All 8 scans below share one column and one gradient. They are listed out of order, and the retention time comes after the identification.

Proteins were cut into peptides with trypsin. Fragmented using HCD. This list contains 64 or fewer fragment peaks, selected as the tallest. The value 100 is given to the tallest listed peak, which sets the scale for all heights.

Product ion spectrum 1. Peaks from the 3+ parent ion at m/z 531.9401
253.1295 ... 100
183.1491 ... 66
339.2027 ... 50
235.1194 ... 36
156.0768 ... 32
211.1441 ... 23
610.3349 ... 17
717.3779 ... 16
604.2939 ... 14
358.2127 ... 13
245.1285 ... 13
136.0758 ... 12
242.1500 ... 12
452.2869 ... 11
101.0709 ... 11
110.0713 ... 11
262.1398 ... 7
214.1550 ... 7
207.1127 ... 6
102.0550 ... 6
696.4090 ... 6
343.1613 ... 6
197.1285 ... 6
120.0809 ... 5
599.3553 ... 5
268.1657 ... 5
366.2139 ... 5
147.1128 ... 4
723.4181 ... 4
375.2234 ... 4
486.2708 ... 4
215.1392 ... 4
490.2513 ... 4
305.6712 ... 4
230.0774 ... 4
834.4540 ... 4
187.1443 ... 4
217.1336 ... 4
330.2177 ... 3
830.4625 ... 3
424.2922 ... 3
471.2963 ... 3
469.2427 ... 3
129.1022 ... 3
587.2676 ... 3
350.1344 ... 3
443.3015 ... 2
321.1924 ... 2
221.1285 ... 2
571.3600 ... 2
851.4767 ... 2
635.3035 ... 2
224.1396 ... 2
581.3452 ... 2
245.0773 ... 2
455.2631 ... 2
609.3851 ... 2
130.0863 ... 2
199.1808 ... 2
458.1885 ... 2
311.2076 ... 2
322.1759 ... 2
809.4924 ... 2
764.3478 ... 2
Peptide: ITAYADELLNDLDK (firm, 99%)
Fragment ions: 717.3779 = y6 | 604.2939 = y5 | 136.0758 = imm. Y | 262.1398 = y2 | 102.0550 = imm. E | 197.1285 = b2-H2O | 268.1657 = b3-H2O | 147.1128 = y1 | 375.2234 = y3 | 215.1392 = b2 | 490.2513 = y4 | 187.1443 = a2 | 830.4625 = y7 | 129.1022 = y1-H2O | 587.2676 = y5-NH3 | 635.3035 = b6 | 130.0863 = y1-NH3 | 764.3478 = b7
RT: 61.5 min

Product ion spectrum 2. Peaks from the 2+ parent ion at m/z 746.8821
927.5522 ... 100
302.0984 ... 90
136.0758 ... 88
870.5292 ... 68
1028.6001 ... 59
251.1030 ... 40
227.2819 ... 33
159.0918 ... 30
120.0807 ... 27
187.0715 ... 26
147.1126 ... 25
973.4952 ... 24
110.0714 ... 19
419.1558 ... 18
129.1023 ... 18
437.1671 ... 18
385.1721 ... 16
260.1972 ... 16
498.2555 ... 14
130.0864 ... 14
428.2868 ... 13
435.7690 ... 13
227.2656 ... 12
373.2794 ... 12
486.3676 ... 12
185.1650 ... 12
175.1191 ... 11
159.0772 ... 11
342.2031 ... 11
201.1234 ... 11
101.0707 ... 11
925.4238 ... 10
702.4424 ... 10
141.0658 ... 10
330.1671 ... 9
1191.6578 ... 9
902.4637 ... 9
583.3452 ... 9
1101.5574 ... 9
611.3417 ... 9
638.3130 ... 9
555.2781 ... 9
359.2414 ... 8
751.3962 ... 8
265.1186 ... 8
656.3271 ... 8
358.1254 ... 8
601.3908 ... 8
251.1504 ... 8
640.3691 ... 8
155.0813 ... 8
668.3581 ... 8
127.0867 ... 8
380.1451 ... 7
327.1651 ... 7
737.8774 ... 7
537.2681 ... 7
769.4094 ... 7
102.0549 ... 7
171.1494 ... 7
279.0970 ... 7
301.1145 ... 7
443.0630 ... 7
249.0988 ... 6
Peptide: ADDYTGPATDLLLK (firm, 99%)
Fragment ions: 927.5522 = y9 | 302.0984 = b3 | 136.0758 = imm. Y | 870.5292 = y8 | 1028.6001 = y10 | 251.1030 = internal DY-CO | 187.0715 = b2 | 147.1126 = y1 | 129.1023 = y1-H2O | 437.1671 = internal DYTG | 385.1721 = internal PATD | 260.1972 = y2 | 498.2555 = internal PATDL | 130.0864 = y1-NH3 | 435.7690 = y8++ | 373.2794 = y3 | 486.3676 = y4 | 159.0772 = a2 | 342.2031 = internal DLL | 702.4424 = y6 | 330.1671 = internal TDL | 1191.6578 = y11 | 611.3417 = internal PATDLL | 265.1186 = internal YT | 601.3908 = y5 | 155.0813 = internal GP | 127.0867 = internal GP-CO | 380.1451 = internal DYT | 327.1651 = internal TGPA | 737.8774 = parent-H2O++ | 279.0970 = internal DY
RT: 50.2 min

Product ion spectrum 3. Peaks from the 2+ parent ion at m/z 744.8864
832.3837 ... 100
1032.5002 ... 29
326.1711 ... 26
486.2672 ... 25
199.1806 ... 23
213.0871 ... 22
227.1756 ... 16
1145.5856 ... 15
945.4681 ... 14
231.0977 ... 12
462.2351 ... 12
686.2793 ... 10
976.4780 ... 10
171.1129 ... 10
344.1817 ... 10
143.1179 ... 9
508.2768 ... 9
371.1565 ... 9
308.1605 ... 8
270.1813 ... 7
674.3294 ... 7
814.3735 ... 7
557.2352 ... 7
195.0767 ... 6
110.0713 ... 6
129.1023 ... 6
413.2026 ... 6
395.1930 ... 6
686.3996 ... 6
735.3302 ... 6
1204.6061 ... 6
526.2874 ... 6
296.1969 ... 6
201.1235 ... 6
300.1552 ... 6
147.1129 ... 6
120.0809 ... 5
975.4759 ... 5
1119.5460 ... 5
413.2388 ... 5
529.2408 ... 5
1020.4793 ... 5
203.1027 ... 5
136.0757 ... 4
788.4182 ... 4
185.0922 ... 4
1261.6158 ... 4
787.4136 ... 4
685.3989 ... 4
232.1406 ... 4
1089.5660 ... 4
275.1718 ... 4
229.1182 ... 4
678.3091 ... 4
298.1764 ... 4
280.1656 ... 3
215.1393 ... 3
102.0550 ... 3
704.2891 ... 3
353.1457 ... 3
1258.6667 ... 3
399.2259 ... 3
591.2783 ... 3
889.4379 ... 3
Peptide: ETILSLPGSEWEK (firm, 99%)
Fragment ions: 832.3837 = y7 | 1032.5002 = y9 | 326.1711 = b3-H2O | 199.1806 = internal IL-CO | 213.0871 = b2-H2O | 227.1756 = internal IL | 1145.5856 = y10 | 945.4681 = y8 | 231.0977 = b2 | 462.2351 = y3 | 686.2793 = internal PGSEWE | 344.1817 = b3 | 371.1565 = internal PGSE | 814.3735 = y7-H2O | 557.2352 = internal PGSEW | 129.1023 = y1-H2O | 735.3302 = y6 | 526.2874 = b5-H2O | 201.1235 = internal LS | 147.1129 = y1 | 203.1027 = a2 | 678.3091 = y5 | 298.1764 = internal SLP | 280.1656 = internal SLP-H2O | 215.1393 = internal TI | 102.0550 = a1 | 1258.6667 = y11 | 591.2783 = y4
RT: 53.8 min

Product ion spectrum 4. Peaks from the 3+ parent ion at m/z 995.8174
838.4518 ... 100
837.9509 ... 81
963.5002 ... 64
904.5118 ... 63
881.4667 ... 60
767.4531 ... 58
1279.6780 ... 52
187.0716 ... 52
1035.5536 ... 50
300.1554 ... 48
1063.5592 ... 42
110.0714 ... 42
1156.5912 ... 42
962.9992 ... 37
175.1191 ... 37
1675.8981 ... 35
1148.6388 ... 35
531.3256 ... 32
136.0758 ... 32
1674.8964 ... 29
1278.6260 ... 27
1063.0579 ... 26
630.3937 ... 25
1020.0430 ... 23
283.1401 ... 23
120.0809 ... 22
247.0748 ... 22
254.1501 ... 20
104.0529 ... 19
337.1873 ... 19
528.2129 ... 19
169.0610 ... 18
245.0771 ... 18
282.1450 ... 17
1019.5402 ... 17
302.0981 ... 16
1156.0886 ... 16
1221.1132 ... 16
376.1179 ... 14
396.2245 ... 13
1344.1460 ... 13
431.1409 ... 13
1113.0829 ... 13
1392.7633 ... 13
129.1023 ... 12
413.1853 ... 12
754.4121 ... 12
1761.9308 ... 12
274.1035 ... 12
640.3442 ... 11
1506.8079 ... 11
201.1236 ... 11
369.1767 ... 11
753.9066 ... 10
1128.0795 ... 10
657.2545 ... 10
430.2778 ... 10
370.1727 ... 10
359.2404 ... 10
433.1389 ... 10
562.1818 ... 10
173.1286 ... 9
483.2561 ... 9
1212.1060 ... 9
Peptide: EGIMDEGESLYSPANIMLMHHVTAALR (firm, 99%)
Fragment ions: 838.4518 = y15++ isotope | 837.9509 = y15++ | 963.5002 = y17++ isotope | 904.5118 = y8 | 881.4667 = y16++ | 767.4531 = y7 | 1279.6780 = y11 | 187.0716 = b2 | 1035.5536 = y9 | 300.1554 = b3 | 1063.5592 = y19++ isotope | 110.0714 = imm. H | 1156.5912 = y21++ isotope | 962.9992 = y17++ | 175.1191 = y1 | 1675.8981 = y15 isotope | 1148.6388 = y10 | 531.3256 = y5 | 136.0758 = imm. Y | 1674.8964 = y15 | 1063.0579 = y19++ | 630.3937 = y6 | 1020.0430 = y18++ isotope | 283.1401 = internal PAN | 247.0748 = internal MD | 104.0529 = imm. M | 528.2129 = b5-H2O | 169.0610 = b2-H2O | 245.0771 = internal DE | 282.1450 = b3-H2O | 1019.5402 = y18++ | 302.0981 = internal DEG | 1156.0886 = y21++ | 376.1179 = internal MDE | 396.2245 = internal PANI | 431.1409 = internal DEGE | 1392.7633 = y12 | 413.1853 = b4-H2O | 754.4121 = y13++ isotope | 1761.9308 = y16 | 274.1035 = internal GES | 640.3442 = y11++ | 1506.8079 = y13 | 201.1236 = internal SL | 753.9066 = y13++ | 657.2545 = b6-H2O | 430.2778 = y4 | 370.1727 = internal SPAN | 359.2404 = y3 | 433.1389 = internal MDEG | 173.1286 = internal SL-CO | 1212.1060 = y22-NH3++
RT: 69.0 min

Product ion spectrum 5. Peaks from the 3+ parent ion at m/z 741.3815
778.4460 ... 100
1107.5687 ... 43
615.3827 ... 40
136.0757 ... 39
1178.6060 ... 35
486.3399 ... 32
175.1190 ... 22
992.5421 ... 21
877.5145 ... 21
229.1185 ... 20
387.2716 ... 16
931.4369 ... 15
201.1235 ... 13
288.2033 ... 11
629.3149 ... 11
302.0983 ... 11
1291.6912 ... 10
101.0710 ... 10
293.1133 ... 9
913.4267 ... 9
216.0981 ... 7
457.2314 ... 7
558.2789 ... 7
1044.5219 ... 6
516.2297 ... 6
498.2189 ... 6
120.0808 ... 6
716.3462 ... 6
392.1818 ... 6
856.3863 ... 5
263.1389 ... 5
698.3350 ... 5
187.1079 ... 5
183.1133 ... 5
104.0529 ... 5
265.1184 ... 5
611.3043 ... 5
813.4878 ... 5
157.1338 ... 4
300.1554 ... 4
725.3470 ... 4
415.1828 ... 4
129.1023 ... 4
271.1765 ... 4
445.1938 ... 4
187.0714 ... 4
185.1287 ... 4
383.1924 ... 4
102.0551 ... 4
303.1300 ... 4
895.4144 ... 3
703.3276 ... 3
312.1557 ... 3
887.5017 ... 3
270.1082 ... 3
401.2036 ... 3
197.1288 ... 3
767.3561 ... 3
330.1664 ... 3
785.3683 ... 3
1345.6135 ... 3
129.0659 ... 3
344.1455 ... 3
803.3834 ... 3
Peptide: LDLDTASSQLADDVYEVVLR (firm, 99%)
Fragment ions: 778.4460 = y6 | 1107.5687 = y9 | 615.3827 = y5 | 136.0757 = imm. Y | 1178.6060 = y10 | 486.3399 = y4 | 175.1190 = y1 | 992.5421 = y8 | 877.5145 = y7 | 229.1185 = b2 | 387.2716 = y3 | 931.4369 = b9 | 201.1235 = a2 | 288.2033 = y2 | 629.3149 = b6 | 302.0983 = internal ADD | 1291.6912 = y11 | 101.0710 = imm. Q | 293.1133 = internal YE | 913.4267 = b9-H2O | 216.0981 = internal SQ | 457.2314 = b4 | 558.2789 = b5 | 1044.5219 = b10 | 716.3462 = b7 | 392.1818 = internal VYE | 263.1389 = internal VY | 698.3350 = b7-H2O | 265.1184 = internal YE-CO | 611.3043 = b6-H2O | 157.1338 = internal LA-CO | 300.1554 = internal LAD | 415.1828 = internal LADD | 271.1765 = y2-NH3 | 445.1938 = internal DLDT | 187.0714 = internal AD | 185.1287 = internal LA | 102.0551 = imm. E | 303.1300 = internal SSQ | 312.1557 = internal LDT-H2O | 401.2036 = internal LDTA | 330.1664 = internal LDT | 785.3683 = b8-H2O | 1345.6135 = b13 | 344.1455 = internal DLD | 803.3834 = b8
RT: 83.6 min

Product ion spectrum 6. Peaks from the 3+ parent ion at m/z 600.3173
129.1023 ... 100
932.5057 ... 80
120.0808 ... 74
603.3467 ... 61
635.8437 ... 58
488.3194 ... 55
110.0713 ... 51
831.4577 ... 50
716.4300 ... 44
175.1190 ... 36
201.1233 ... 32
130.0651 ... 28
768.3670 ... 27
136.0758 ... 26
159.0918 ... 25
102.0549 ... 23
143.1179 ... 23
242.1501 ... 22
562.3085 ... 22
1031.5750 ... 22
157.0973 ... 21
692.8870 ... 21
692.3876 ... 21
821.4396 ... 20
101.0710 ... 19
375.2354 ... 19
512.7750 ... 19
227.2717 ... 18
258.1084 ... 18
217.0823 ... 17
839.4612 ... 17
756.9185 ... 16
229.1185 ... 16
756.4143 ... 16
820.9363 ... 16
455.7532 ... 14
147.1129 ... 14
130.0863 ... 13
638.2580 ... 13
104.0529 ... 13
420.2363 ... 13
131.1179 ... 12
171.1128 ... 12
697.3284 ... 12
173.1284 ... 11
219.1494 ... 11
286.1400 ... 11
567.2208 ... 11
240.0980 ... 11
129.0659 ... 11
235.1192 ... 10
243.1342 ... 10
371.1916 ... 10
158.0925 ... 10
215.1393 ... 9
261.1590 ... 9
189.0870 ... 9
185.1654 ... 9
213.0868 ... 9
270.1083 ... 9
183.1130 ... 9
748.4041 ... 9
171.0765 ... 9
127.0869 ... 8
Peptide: LQGPDWAVTDLDLSLR (firm, 99%)
Fragment ions: 932.5057 = y8 | 603.3467 = y5 | 635.8437 = y11-H2O++ | 488.3194 = y4 | 831.4577 = y7 | 716.4300 = y6 | 175.1190 = y1 | 768.3670 = b7 | 159.0918 = imm. W | 242.1501 = b2 | 1031.5750 = y9 | 101.0710 = imm. Q | 375.2354 = y3 | 697.3284 = b6 | 158.0925 = y1-NH3 | 270.1083 = internal GPD
RT: 71.6 min

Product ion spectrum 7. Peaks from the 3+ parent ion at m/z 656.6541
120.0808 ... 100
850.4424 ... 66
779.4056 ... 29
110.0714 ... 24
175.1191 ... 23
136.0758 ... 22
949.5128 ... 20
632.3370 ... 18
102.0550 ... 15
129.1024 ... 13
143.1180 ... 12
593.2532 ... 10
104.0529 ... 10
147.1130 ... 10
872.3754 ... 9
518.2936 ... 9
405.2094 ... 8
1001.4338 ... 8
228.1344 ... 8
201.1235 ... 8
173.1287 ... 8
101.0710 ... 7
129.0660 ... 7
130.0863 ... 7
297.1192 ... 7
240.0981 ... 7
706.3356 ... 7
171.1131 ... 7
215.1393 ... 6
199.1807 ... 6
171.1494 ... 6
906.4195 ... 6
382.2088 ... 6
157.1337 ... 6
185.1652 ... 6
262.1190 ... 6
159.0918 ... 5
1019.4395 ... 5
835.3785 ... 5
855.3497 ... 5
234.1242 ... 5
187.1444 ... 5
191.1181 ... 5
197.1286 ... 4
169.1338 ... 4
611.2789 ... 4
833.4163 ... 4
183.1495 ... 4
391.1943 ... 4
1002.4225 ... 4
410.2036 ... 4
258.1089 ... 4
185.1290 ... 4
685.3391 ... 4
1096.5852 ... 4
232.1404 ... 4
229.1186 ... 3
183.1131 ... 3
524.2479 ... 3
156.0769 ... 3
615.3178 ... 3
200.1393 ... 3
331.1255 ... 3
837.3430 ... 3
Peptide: EQGLNSENFVAFNLTER (firm, 99%)
Fragment ions: 120.0808 = imm. F | 850.4424 = y7 | 779.4056 = y6 | 175.1191 = y1 | 949.5128 = y8 | 632.3370 = y5 | 102.0550 = a1 | 143.1180 = internal GL-CO | 872.3754 = b8 | 518.2936 = y4 | 405.2094 = y3 | 1001.4338 = b9-H2O | 228.1344 = internal LN | 101.0710 = imm. Q | 297.1192 = b3-H2O | 240.0981 = b2-H2O | 171.1131 = internal GL | 215.1393 = internal LT | 262.1190 = internal NF | 1019.4395 = b9 | 855.3497 = b8-NH3 | 234.1242 = internal NF-CO | 187.1444 = internal LT-CO | 197.1286 = internal LT-H2O | 611.2789 = b6-H2O | 833.4163 = y7-NH3 | 1002.4225 = b9-NH3 | 410.2036 = b4-H2O | 258.1089 = b2 | 1096.5852 = y9 | 524.2479 = b5-H2O | 200.1393 = internal LN-CO | 331.1255 = internal NSE
RT: 57.6 min

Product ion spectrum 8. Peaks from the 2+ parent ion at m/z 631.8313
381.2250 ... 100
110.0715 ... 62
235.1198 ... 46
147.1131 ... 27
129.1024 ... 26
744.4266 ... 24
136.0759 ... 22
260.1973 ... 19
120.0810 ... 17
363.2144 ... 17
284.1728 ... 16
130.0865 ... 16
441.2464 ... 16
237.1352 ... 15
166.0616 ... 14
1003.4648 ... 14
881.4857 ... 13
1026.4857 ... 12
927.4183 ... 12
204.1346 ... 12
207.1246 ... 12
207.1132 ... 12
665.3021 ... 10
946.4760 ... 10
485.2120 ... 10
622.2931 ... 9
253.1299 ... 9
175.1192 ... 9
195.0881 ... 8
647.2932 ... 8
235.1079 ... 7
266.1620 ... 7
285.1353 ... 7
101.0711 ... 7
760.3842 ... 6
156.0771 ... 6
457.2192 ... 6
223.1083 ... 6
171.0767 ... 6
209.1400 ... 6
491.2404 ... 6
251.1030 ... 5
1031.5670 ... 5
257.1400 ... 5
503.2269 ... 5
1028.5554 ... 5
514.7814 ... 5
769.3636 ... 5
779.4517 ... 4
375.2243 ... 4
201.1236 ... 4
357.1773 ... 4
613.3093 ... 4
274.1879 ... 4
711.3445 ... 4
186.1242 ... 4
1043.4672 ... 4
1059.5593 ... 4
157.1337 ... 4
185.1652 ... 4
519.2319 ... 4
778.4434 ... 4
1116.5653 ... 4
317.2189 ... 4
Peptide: YAFHGALQDLK (firm, 99%)
Fragment ions: 110.0715 = imm. H | 147.1131 = y1 | 129.1024 = y1-H2O | 744.4266 = y7 | 136.0759 = imm. Y | 260.1973 = y2 | 120.0810 = imm. F | 130.0865 = y1-NH3 | 441.2464 = y8++ | 1003.4648 = b9 | 881.4857 = y8 | 207.1132 = a2 | 647.2932 = b6 | 235.1079 = b2 | 101.0711 = imm. Q | 760.3842 = b7 | 491.2404 = a4 | 1028.5554 = y9 | 514.7814 = y9++ | 375.2243 = y3 | 357.1773 = internal LQD | 519.2319 = b4
RT: 28.3 min